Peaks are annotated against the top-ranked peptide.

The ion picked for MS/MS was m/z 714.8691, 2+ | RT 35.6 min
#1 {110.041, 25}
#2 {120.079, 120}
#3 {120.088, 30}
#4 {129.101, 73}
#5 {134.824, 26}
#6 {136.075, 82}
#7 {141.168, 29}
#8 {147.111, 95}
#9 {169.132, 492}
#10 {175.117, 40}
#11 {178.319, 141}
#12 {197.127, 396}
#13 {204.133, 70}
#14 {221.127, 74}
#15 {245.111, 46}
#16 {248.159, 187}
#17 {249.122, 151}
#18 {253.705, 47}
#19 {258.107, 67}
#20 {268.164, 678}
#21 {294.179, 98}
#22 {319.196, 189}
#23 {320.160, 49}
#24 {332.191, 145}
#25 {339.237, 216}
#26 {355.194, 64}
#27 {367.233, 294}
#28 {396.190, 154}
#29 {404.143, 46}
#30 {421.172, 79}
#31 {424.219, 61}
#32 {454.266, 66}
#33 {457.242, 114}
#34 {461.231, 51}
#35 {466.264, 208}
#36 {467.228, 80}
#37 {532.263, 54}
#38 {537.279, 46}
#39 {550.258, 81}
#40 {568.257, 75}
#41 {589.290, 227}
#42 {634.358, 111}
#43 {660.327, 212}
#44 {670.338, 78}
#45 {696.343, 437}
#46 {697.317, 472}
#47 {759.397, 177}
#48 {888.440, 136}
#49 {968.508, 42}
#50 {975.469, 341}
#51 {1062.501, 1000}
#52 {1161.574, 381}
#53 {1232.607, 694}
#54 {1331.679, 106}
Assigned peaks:
147.111  y1
204.133  y2
332.191  y4
461.231  y5
532.263  y6
589.290  y7
660.327  y8
759.397  y9
888.440  y10
975.469  y11
1062.501  y12
1161.574  y13
1232.607  y14
1331.679  y15
197.127  b2
268.164  b3
367.233  b4
454.266  b5
670.338  b7
968.508  b11
129.101  y1-H2O
169.132  a2
339.237  a4
258.107  int. GAE
Proposed sequence: PVAVSSEVAGAEGAGK
Conf.: 0.99
Mods: none | Elemental formula: C60H101N17O23 | Theoretical neutral mass: 1427.7256 Da | Precursor error: -1.4 ppm | Bond coverage: 14 of 15 | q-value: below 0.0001 | From protein: F-actin-capping protein subunit beta (FGENESH: predicted gene_10.7, A0A0K3CI44) | Measured neutral mass: 1427.724 Da | Order not shown by the fragments: G13-A14

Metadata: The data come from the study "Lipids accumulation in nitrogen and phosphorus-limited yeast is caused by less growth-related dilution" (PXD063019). Species in the dataset: Yarrowia lipolytica and Rhodotorula toruloides. Recorded for this sample: strain: IFO0880; material: cells; method: label-free data-dependent acquisition, Orbitrap Fusion Lumos. Digestion of the proteins employed trypsin. Acquired with HCD fragmentation.